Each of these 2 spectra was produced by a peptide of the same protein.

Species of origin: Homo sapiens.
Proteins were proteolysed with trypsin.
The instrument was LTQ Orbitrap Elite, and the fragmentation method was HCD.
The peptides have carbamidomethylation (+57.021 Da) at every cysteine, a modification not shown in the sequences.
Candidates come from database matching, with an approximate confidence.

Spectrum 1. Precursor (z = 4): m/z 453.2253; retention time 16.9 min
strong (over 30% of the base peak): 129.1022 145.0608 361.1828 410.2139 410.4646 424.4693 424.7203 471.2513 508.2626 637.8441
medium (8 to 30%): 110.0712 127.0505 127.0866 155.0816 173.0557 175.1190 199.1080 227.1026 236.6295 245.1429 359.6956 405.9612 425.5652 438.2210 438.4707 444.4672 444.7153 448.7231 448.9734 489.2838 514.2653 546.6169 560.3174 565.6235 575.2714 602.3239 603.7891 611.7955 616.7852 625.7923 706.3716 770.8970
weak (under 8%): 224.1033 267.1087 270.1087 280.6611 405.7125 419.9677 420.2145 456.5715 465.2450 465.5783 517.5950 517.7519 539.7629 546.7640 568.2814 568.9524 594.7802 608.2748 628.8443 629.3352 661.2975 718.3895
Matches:
* DGPEHATRLN[Deamidated]GTAKGER [95%]
Peak identities: 110.0712 -> imm. H | 127.0866 -> internal GP-CO | 145.0608 -> a2 | 155.0816 -> internal GP | 173.0557 -> b2 | 175.1190 -> y1 | 199.1080 -> internal PE-CO | 227.1026 -> internal PE | 236.6295 -> y4-NH3^2+ | 245.1429 -> y4^2+ | 267.1087 -> internal EH | 270.1087 -> b3 | 280.6611 -> y5^2+ | 359.6956 -> y7^2+ | 361.1828 -> y3 | 410.2139 -> y15^4+ | 410.4646 -> y15^4+ isotope | 424.4693 -> y16^4+ | 424.7203 -> y16^4+ isotope | 425.5652 -> y12^3+ | 448.7231 -> parent-H2O^4+ | 448.9734 -> parent-NH3^4+ | 471.2513 -> y13^3+ | 514.2653 -> y14^3+ | 546.6169 -> y15^3+ | 560.3174 -> y5 | 565.6235 -> y16^3+ | 575.2714 -> b11^2+ | 602.3239 -> y11^2+ | 616.7852 -> b12-H2O^2+ | 625.7923 -> b12^2+ | 628.8443 -> y12-H2O^2+ | 629.3352 -> y12-NH3^2+ | 637.8441 -> y12^2+ | 706.3716 -> y13^2+ | 718.3895 -> y7 | 770.8970 -> y14^2+

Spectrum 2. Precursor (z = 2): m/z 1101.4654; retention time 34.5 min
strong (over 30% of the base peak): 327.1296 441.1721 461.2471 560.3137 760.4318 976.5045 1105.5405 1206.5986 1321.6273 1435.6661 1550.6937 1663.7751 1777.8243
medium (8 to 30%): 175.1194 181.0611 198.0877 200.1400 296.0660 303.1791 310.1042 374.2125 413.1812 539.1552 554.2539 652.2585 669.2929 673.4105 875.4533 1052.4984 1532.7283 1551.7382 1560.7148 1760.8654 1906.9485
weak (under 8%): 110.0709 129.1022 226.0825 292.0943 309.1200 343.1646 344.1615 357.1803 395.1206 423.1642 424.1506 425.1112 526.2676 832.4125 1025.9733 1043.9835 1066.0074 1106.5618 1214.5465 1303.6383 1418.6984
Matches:
* S[Phospho]QENLDNDTETDSLVSAQR [99%]
Peak identities: 175.1194 -> y1 | 198.0877 -> b2-H3PO4 | 296.0660 -> b2 | 303.1791 -> y2 | 327.1296 -> b3-H3PO4 | 343.1646 -> internal NLD | 357.1803 -> internal ENL | 374.2125 -> y3 | 425.1112 -> b3 | 441.1721 -> b4-H3PO4 | 461.2471 -> y4 | 539.1552 -> b4 | 554.2539 -> b5-H3PO4 | 560.3137 -> y5 | 669.2929 -> b6-H3PO4 | 673.4105 -> y6 | 760.4318 -> y7 | 875.4533 -> y8 | 976.5045 -> y9 | 1105.5405 -> y10 | 1206.5986 -> y11 | 1321.6273 -> y12 | 1435.6661 -> y13 | 1550.6937 -> y14 | 1663.7751 -> y15 | 1777.8243 -> y16

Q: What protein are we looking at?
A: Segment polarity protein dishevelled homolog DVL-3 (DVL3, Q92997).

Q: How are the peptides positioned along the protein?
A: SQENLDNDTETDSLVSAQR (125-143), DGPEHATRLNGTAKGER (150-166).

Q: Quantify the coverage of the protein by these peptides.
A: covered=36; length=716 residues; coverage=5%